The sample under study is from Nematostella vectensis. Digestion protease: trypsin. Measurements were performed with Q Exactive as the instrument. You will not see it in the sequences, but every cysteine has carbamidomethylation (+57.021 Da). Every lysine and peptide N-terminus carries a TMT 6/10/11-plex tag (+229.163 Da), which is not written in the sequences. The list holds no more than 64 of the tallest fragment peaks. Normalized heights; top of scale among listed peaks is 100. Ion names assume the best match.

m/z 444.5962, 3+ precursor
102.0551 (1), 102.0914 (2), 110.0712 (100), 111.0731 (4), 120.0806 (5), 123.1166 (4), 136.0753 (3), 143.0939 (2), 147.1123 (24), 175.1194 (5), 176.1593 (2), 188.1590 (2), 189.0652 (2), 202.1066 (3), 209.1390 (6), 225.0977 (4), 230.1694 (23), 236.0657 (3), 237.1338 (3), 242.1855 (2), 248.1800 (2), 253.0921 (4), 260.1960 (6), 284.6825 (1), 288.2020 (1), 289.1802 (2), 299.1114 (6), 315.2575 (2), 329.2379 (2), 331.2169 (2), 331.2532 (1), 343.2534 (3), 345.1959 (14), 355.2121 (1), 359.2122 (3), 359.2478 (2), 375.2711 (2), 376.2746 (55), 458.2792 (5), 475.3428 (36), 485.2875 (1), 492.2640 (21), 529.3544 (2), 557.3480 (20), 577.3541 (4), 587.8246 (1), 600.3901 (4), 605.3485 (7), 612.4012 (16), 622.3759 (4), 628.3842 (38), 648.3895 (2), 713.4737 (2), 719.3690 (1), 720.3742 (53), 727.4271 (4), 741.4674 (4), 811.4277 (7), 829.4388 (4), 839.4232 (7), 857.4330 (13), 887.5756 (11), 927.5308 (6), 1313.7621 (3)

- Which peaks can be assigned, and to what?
  y1 +K: 376.2746
y2 +V: 475.3428
y3 +H: 612.4012
y4 +D: 727.4271
b1 +D: 345.1959
b2 +F: 492.2640
b3 +I: 605.3485
b4 +D: 720.3742
b5 +H: 857.4330
y1-NH3: 359.2478
y4-H2O^2: 355.2121
y6-H2O^2: 485.2875
b5-H2O: 839.4232
a3: 577.3541
a5: 829.4388
internal HV-CO: 209.1390
internal DH-CO: 225.0977
internal HV: 237.1338
internal DH: 253.0921
imm. H: 110.0712
imm. F: 120.0806
cleaved tag: 230.1694
imm. H+i: 111.0731

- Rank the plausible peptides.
  DFIDHVK (high)

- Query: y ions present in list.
  y1, y2, y3 and y4.

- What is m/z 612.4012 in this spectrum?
  At m/z 612.4012: y3, corresponding to the last 3 residues (HVK), charge 1+.